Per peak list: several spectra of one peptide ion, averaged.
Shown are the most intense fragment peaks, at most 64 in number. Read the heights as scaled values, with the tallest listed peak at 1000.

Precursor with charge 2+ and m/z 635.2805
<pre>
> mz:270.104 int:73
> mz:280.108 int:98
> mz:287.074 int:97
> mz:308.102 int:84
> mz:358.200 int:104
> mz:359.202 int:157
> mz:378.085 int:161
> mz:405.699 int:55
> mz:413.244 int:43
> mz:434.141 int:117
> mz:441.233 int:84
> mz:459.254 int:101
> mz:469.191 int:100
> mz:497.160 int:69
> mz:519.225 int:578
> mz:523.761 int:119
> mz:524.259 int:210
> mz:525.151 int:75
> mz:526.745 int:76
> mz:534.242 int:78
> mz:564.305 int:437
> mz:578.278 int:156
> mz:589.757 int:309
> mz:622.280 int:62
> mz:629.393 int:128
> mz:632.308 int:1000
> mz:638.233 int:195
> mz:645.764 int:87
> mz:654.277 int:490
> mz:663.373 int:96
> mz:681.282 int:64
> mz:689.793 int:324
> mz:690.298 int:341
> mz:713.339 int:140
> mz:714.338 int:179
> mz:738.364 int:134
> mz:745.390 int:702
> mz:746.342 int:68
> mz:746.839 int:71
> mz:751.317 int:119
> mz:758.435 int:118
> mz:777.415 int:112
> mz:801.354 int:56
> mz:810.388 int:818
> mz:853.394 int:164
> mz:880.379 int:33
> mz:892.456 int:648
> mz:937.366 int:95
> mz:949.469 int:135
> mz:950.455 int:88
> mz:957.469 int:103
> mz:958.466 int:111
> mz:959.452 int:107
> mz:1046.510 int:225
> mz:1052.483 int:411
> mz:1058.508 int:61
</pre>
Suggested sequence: GC(cam)C(cam)FLIC(cam)PSR
Confidence in the match: 0.99
Next best: none
Modified residues: carbamidomethylation on C2, carbamidomethylation on C3 and carbamidomethylation on C7; Chemical formula: C52H84N16O15S3; Explained intensity: 39%
Marked peaks: y3 359.20 | y4 519.23 | y5 632.31 | y6 745.39 | y7 892.46 | y8 1052.48 | y8^2 526.75 | b3 378.09 | b4 525.15 | b5 638.23 | b6 751.32 | a4 497.16

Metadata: The sample comes from Zea mays. Fragmentation technique: CID.